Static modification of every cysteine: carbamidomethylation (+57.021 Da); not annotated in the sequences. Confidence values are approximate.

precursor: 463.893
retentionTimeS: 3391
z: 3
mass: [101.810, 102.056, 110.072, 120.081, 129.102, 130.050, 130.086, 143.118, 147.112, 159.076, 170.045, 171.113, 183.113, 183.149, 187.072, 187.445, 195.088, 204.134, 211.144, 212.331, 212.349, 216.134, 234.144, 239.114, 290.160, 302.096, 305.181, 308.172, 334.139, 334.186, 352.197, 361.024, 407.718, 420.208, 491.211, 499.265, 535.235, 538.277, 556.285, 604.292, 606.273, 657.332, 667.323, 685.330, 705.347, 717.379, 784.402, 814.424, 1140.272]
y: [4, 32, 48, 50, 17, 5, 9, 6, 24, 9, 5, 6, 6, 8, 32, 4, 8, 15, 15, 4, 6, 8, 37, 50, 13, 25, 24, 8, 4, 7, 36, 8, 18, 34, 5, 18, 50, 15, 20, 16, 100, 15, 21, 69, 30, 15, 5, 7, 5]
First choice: HTIFGEVADDASK
Confidence: almost certain
Monoisotopic mass: 1388.6572 Da; Cleavages seen: 11 of 12; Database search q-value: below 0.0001; Neutral mass: 1388.657 Da; Order taken from the database: H1-T2
Interpreted peaks: y1 at 147.112, y2 at 234.144, y3 at 305.181, y4 at 420.208, y5 at 535.235, y6 at 606.273, y7 at 705.347, b2 at 239.114, b3 at 352.197, b4 at 499.265, b5 at 556.285, b6 at 685.330, b7 at 784.402, y1-H2O at 129.102, y1-NH3 at 130.086, y2-H2O at 216.134, b3-H2O at 334.186, b5-H2O at 538.277, b6-H2O at 667.323, a6 at 657.332, internal VA-CO at 143.118, internal AS at 159.076, internal VA at 171.113, internal GE at 187.072, internal ADD at 302.096, internal FGE at 334.139, imm(E) at 102.056, imm(H) at 110.072, imm(F) at 120.081

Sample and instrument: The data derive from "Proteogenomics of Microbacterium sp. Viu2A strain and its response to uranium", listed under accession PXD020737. organism=Microbacterium sp. The sample: strain: Viu2A. Protein digestion was performed with trypsin. Data acquired on Q Exactive HF.